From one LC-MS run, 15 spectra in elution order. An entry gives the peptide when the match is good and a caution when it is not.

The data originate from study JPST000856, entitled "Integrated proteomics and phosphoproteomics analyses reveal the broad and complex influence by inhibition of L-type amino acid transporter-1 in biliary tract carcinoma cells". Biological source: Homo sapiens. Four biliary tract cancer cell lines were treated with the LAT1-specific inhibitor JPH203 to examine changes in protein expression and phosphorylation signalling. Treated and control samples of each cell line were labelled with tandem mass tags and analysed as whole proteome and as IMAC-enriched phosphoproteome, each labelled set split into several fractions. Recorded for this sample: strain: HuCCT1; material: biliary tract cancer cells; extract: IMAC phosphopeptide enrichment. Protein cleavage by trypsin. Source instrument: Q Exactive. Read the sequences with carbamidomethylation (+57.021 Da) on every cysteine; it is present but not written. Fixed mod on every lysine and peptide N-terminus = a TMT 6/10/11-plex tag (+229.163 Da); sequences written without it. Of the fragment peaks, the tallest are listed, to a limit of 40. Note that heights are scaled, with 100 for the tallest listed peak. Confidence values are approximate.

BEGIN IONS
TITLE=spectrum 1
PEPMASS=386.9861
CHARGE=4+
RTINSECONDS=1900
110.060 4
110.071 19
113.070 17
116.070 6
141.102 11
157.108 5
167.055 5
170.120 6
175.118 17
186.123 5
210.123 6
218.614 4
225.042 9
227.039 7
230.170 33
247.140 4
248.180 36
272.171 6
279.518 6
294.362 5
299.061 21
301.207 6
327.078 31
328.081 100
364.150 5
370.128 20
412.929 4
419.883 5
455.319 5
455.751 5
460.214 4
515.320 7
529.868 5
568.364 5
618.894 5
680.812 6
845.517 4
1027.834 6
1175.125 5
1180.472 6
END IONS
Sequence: no peptide assigned
Observed mass: 1543.915 Da

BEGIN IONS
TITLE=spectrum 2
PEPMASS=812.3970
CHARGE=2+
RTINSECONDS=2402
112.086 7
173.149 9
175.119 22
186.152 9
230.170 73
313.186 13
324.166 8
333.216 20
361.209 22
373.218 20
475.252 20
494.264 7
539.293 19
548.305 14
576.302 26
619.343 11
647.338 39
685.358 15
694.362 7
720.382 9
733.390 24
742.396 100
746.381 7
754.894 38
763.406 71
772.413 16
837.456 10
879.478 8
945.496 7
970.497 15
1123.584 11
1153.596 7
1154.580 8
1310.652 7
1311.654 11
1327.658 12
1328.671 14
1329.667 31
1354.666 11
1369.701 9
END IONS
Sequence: MNTAPSRPS(ph)PTR (95%)
Matched intensity: 51%; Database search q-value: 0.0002; Observed mass: 1622.779 Da
Fragment matches:
- 112.086: imm R-NH3
- 175.119: y1+
- 230.170: whole tag
- 333.216: a1+
- 361.209: b1+
- 373.218: y3+
- 475.252: b2+
- 494.264: b7++
- 539.293: y5-H3PO4+
- 548.305: a3+
- 576.302: b3+
- 619.343: a4+
- 647.338: b4+
- 763.406: precursor-H3PO4++
- 879.478: y8-H3PO4+
- 970.497: b7-NH3+
- 1153.596: b9-H3PO4+

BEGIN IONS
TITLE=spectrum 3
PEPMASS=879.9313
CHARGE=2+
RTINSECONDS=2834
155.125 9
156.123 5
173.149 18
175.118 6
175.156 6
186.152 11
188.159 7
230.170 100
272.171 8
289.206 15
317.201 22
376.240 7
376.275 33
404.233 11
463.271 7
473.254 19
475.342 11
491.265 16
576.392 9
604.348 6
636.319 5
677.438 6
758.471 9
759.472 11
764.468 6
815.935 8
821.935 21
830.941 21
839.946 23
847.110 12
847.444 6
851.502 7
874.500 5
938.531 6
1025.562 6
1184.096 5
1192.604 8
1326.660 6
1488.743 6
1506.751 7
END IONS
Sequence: SSS(ph)YSSSSTTVK (50%); SSSYS(ph)SSSTTVK (30%); SSSY(ph)SSSSTTVK (15%)
Observed mass: 1757.848 Da
Fragment matches for the first candidate:
- 230.170: whole tag
- 289.206: a1+
- 317.201: b1+
- 376.240: a2+
- 376.275: y1+
- 404.233: b2+
- 473.254: b3-H3PO4+
- 475.342: y2+
- 576.392: y3+
- 636.319: b4-H3PO4+
- 677.438: y4+
- 764.468: y5+
- 830.941: precursor-H3PO4++
- 851.502: y6+
- 938.531: y7+
- 1025.562: y8+

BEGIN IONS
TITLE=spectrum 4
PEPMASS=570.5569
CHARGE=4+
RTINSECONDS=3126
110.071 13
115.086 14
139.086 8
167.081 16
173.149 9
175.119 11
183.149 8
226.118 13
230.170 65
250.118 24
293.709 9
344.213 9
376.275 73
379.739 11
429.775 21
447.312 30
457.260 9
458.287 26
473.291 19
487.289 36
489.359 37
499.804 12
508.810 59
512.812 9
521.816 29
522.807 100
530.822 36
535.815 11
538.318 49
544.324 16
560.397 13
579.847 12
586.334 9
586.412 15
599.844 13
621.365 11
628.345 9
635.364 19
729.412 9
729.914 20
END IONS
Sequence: none found
Observed mass: 2278.198 Da

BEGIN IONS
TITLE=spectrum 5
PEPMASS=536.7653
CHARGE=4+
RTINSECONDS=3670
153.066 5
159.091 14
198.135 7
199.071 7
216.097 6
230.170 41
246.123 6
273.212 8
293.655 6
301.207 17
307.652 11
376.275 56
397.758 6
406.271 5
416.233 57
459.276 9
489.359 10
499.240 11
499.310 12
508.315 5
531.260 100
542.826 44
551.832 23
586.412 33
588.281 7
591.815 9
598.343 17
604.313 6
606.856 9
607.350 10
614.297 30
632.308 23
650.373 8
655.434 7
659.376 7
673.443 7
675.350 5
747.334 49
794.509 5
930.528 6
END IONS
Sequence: ADDTDSQSWRS(ph)PLK (60%); ADDTDSQS(ph)WRSPLK (35%)
Observed mass: 2143.032 Da
Fragment matches for the first candidate:
- 159.091: imm W
- 216.097: internal SQ
- 230.170: whole tag
- 273.212: a1+
- 301.207: b1+
- 376.275: y1+
- 406.271: y5-H3PO4++
- 416.233: b2+
- 489.359: y2+
- 499.310: y6-H3PO4++
- 531.260: b3+
- 542.826: y7-H3PO4++
- 586.412: y3+
- 591.815: y7++
- 604.313: a4+
- 606.856: y8-H3PO4++
- 614.297: b4-H2O+
- 632.308: b4+
- 650.373: y9-H3PO4++
- 655.434: y4-H3PO4+
- 747.334: b5+

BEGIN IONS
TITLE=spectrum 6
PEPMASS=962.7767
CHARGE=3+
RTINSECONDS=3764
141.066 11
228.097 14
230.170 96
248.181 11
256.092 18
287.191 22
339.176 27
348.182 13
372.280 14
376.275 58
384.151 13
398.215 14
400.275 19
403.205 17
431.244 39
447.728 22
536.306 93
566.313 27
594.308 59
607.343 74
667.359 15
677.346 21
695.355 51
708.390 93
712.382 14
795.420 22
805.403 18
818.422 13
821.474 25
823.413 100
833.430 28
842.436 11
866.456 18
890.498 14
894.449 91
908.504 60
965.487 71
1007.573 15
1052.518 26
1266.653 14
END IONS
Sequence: GGSYTQAASSDS(ph)AQGSDVSLTACK (55%); GGSYTQAASS(ph)DSAQGSDVSLTACK (40%)
Observed mass: 2885.308 Da
Fragment matches for the first candidate:
- 230.170: whole tag
- 287.191: b1+
- 376.275: y1+
- 431.244: b3+
- 536.306: y2+
- 566.313: a4+
- 594.308: b4+
- 607.343: y3+
- 667.359: a5+
- 677.346: b5-H2O+
- 695.355: b5+
- 708.390: y4+
- 795.420: a6+
- 805.403: b6-H2O+
- 821.474: y5+
- 823.413: b6+
- 866.456: a7+
- 890.498: y6-H2O+
- 894.449: b7+
- 908.504: y6+
- 965.487: b8+
- 1007.573: y7+
- 1052.518: b9+
- 1266.653: y10+

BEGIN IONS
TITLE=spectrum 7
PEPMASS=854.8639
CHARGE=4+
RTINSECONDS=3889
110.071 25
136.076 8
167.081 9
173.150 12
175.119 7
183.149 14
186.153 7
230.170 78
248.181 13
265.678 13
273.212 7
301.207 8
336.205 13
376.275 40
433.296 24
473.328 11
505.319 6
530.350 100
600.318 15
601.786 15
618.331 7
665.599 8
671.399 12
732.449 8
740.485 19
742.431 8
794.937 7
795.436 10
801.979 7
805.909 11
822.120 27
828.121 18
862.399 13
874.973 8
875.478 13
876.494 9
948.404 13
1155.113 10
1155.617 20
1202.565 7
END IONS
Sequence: GRLDSS(ph)EMDHSENEDYTM(ox)SS(ph)PLPGK (30%); GRLDS(ph)SEMDHSENEDYTM(ox)SS(ph)PLPGK (20%); GRLDSS(ph)EMDHS(ph)ENEDYTM(ox)SSPLPGK (5%); GRLDSS(ph)EMDHSENEDYTM(ox)S(ph)SPLPGK (5%)
Observed mass: 3415.426 Da
Fragment matches for the first candidate:
- 110.071: imm H
- 136.076: imm Y
- 230.170: whole tag
- 265.678: y3++
- 336.205: b4++
- 376.275: y1+
- 433.296: y2+
- 530.350: y3+
- 601.786: b9-H3PO4++
- 671.399: b4+
- 740.485: y5+
- 1202.565: b9-H3PO4+

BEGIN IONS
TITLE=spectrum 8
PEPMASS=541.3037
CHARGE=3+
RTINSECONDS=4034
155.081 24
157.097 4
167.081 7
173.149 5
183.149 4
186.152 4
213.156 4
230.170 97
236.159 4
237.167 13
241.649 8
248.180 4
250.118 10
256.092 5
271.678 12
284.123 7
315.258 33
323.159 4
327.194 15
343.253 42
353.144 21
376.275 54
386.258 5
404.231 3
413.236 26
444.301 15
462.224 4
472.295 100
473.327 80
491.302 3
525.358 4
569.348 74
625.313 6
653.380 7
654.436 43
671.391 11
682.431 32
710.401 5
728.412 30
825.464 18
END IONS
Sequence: unassigned
Observed mass: 1620.889 Da

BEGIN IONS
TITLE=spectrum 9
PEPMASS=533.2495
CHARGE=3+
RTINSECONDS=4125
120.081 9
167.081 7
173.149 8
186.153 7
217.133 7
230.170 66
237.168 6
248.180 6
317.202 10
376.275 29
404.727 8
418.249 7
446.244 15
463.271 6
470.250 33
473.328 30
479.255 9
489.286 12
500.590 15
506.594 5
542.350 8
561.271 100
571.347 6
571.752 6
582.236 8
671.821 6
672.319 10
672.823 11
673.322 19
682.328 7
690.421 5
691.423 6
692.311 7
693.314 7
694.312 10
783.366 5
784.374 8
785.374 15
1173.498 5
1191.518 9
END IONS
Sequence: unidentified
Observed mass: 1596.727 Da

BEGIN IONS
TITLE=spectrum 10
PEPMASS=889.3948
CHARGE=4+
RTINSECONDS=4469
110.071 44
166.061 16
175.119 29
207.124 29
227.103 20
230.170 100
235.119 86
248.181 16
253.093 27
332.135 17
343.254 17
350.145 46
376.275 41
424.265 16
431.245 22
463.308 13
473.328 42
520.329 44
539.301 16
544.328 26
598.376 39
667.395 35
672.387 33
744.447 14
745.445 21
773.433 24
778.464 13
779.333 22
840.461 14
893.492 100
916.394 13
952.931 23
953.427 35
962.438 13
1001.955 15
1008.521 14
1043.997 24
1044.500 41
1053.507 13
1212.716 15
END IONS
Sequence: not identified
Observed mass: 3553.550 Da

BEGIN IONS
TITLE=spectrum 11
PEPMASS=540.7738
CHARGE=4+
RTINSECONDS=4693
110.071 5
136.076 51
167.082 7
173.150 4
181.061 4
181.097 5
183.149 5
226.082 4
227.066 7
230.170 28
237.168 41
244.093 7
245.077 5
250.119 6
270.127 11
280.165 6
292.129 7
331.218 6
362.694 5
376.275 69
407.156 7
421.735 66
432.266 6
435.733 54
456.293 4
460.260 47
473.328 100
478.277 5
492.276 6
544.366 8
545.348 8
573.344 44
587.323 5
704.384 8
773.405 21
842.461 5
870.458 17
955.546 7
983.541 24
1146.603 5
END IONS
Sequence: TEIMS(ph)PLYQDEAPK (99%)
Matched intensity: 71%; Observed mass: 2159.066 Da
Fragment matches:
- 136.076: imm Y
- 227.066: internal DE-H2O
- 230.170: whole tag
- 237.168: y2++
- 244.093: internal QD
- 245.077: internal DE
- 292.129: internal YQ
- 331.218: b1+
- 376.275: y1+
- 407.156: internal YQD
- 432.266: a2+
- 460.260: b2+
- 473.328: y2+
- 544.366: y3+
- 545.348: a3+
- 573.344: b3+
- 704.384: b4+
- 773.405: b5-H3PO4+
- 870.458: b6-H3PO4+
- 983.541: b7-H3PO4+
- 1146.603: b8-H3PO4+

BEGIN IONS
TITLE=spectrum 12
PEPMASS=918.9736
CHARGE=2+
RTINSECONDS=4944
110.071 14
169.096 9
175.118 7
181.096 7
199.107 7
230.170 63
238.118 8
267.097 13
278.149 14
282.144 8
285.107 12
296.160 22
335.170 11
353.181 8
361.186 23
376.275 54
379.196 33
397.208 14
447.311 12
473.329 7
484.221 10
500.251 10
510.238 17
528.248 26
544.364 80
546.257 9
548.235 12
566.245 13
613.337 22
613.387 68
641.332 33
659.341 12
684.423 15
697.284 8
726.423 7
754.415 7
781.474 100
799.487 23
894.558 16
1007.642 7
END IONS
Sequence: no reliable match
Observed mass: 1835.933 Da

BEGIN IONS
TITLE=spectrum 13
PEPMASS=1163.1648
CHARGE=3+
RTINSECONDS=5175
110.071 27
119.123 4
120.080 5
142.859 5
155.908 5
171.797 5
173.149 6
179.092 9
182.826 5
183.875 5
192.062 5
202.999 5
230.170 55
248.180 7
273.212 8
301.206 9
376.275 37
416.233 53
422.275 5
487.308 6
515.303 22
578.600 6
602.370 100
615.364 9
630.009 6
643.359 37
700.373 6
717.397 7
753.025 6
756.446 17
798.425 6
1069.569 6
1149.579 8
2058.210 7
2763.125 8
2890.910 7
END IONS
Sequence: ADVQLFMDDDS(ph)YSHHS(ph)GLEYADPEK (20%); ADVQLFMDDDSYSHHS(ph)GLEY(ph)ADPEK (15%); ADVQLFMDDDSYS(ph)HHS(ph)GLEYADPEK (10%); ADVQLFMDDDS(ph)YSHHSGLEY(ph)ADPEK (10%)
Observed mass: 3486.473 Da
Fragment matches for the first candidate:
- 110.071: imm H
- 120.080: imm F
- 230.170: whole tag
- 273.212: a1+
- 301.206: b1+
- 376.275: y1+
- 416.233: b2+
- 487.308: a3+
- 515.303: b3+
- 602.370: y3+
- 615.364: a4+
- 643.359: b4+
- 700.373: y4-NH3+
- 717.397: y4+
- 756.446: b5+
- 1149.579: b8+

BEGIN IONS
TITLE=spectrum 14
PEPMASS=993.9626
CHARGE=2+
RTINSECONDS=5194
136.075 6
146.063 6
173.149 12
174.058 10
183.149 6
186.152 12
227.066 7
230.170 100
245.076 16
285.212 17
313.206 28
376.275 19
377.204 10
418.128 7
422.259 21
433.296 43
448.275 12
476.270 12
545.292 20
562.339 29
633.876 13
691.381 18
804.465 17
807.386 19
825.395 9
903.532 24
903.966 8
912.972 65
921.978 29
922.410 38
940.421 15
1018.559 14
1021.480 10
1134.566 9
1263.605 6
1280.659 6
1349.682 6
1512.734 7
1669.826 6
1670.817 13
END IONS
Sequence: M(ox)YS(ph)FDDVLEEGK (98%)
Matched intensity: 43%; Observed mass: 1985.911 Da
Fragment matches:
- 136.075: imm Y
- 230.170: whole tag
- 376.275: y1+
- 377.204: b1+
- 433.296: y2+
- 476.270: b2-CH4SO+
- 562.339: y3+
- 691.381: y4+
- 804.465: y5+
- 903.532: y6+
- 1018.559: y7+
- 1280.659: y9+
- 1349.682: y10-H3PO4+
- 1512.734: y11-H3PO4+

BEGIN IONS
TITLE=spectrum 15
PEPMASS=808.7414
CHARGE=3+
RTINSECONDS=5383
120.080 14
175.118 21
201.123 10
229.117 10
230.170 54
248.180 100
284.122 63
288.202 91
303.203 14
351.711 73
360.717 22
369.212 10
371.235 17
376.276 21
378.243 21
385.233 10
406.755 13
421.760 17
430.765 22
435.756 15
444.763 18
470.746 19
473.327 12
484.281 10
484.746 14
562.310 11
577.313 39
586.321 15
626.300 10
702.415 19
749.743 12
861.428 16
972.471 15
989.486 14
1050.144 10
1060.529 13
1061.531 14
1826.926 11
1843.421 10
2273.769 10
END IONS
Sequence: unidentified
Observed mass: 2423.202 Da